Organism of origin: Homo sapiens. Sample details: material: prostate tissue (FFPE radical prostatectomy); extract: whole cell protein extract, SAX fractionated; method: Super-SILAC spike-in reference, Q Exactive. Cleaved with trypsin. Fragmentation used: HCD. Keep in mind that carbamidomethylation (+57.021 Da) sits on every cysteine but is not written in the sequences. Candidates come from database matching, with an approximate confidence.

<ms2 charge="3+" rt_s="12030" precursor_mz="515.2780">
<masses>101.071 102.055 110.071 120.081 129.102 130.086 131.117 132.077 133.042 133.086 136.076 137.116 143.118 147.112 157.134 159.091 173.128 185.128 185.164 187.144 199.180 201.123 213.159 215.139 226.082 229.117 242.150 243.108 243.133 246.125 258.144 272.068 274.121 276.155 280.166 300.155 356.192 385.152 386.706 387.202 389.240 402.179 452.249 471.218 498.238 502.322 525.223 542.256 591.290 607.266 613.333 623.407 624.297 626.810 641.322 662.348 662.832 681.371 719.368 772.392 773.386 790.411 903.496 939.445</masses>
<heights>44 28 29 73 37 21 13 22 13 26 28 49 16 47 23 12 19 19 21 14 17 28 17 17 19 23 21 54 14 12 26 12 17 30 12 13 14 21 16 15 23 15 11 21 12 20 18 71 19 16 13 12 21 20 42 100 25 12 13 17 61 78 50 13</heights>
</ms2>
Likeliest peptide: NQLDAVLQCLLEK
Confidence: very strong
PTMs: only the fixed ones
Monoisotopic mass: 1542.8076 Da
Matched intensity: 66%
Bonds covered: 11 of 12
Protein: Protein lin-37 homolog (LIN37, Q96GY3)
Position in protein: 20-32
Neutral mass: 1542.812 Da
Stretches of unproven order: N1-Q2
Interpreted peaks:
mz,ion
101.071,Q immonium
102.055,E immonium
129.102,y1-H2O
130.086,y1-NH3
133.042,C(cam) immonium
147.112,y1
185.164,int. VL-CO
201.123,int. LD-CO
213.159,int. VL
215.139,int. LE-CO
226.082,b2-NH3
229.117,int. LD
242.150,int. QL
243.108,b2
243.133,int. LE
246.125,int. CL-CO
258.144,y2-H2O
274.121,int. CL
276.155,y2
300.155,int. LDA
356.192,b3
386.706,y6-H2O 2+
387.202,int. CLL
389.240,y3
402.179,int. LQC
452.249,y7 2+
471.218,b4
502.322,y4
525.223,b5-NH3
542.256,b5
624.297,b6-NH3
641.322,b6
662.348,y5
772.392,y6-H2O
773.386,y6-NH3
790.411,y6
903.496,y7